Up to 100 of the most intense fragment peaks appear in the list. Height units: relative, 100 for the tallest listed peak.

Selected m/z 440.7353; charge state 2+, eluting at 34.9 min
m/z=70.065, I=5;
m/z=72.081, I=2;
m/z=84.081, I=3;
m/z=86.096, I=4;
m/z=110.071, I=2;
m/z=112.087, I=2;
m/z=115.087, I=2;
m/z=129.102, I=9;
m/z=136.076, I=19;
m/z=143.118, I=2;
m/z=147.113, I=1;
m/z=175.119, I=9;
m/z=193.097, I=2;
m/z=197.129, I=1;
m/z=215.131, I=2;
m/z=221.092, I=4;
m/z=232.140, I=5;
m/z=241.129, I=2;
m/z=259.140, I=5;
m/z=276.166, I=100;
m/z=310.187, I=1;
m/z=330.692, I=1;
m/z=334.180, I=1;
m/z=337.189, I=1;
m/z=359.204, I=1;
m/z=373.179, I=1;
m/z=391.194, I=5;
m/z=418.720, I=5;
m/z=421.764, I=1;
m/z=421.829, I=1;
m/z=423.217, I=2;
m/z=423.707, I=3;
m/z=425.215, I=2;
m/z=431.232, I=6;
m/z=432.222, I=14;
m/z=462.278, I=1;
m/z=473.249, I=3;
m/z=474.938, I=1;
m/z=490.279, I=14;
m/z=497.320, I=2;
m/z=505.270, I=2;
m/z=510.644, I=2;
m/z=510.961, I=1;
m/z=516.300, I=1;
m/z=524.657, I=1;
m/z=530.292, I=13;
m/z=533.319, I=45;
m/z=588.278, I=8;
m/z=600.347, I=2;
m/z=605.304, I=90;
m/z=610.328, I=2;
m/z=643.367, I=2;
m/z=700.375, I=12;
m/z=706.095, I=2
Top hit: YGLRDTR (prob. 99%)
Mods: none | Chemical formula: C37H61N13O12 | Theoretical neutral mass: 879.4563 Da | Precursor mass error: -0.2 ppm | Backbone bonds with an ion: 6 of 6 | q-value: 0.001 | Protein: Cartilage intermediate layer protein 2 (Cilp2, D3Z7H8) | Position in protein: 976-982 | Taxon: Mus musculus | Termini: one end was not made by the enzyme | Order taken from the database: none
Fragment ions: 276.166 y2+, 605.304 b5+, 136.076 imm(Y), 490.279 b4+, 432.222 parent-NH3++, 700.375 y6-NH3+, 175.119 y1+, 588.278 b5-NH3+, 259.140 y2-NH3+, 391.194 y3+, 86.096 imm(L/I), 221.092 b2+, 473.249 b4-NH3+, 112.087 imm(R-NH3), 193.097 a2+, 359.204 y6++, 330.692 y5++, 462.278 a4+, 334.180 b3+, 373.179 y3-H2O+

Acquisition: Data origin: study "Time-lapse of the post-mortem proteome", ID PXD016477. Sample organism: Mus musculus. The sample: strain: CBB6F1; material: mandible (dentary); genotype: wild type; treatment: post-mortem at 21 °C; time: 24 h post-mortem. Digest: trypsin. The mass spectrometer used for acquisition was Q Exactive.